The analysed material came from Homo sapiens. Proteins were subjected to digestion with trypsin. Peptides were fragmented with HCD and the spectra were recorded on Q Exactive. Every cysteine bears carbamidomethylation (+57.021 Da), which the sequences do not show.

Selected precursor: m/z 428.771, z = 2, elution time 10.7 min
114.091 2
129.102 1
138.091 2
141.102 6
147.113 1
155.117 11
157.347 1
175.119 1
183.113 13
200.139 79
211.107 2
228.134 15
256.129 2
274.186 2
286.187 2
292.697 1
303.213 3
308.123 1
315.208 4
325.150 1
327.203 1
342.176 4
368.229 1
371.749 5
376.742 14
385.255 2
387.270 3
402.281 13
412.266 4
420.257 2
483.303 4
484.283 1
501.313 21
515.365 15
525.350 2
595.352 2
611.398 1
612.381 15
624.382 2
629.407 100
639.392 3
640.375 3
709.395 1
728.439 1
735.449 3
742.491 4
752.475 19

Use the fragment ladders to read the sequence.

The precursor at m/z 428.771 with charge 2+ has a neutral mass of 855.527 Da.

y ladder, starting at 19.018 for water plus a proton, read from the C-terminus:
y1 147.113: +128.095 = K
y2 303.213: +156.100 = R
y3 402.281: +99.068 = V
y4 515.365: +113.084 = L/I
y5 629.407: +114.042 = N
y6 742.491: +113.084 = L/I
Last y -> MH+ (whole peptide): 114.04 = N

b series, N-terminal residue first, counted from a proton (1.007):
b2 228.134: +227.127 = a gap that could be A + R, or L/I + N, or Q + V
b3 342.176: +114.042 = N

It matches NINIVRK, which is 855.529 Da by calculation. The masses do not tell L from I, so that choice is not read from the ladders.

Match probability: 99%
Marked peaks:
y1-H2O 129.102
y1 147.113
a2 200.139
b2-NH3 211.107
b2 228.134
y2-NH3 286.187
y2 303.213
y5 2+ 315.208
b3-NH3 325.150
internal NIV 327.203
b3 342.176
y6 2+ 371.749
y3-NH3 385.255
y3 402.281
precursor-NH3 2+ 420.257
internal NIVR 483.303
y4 515.365
y5-NH3 612.381
y5 629.407
y6 742.491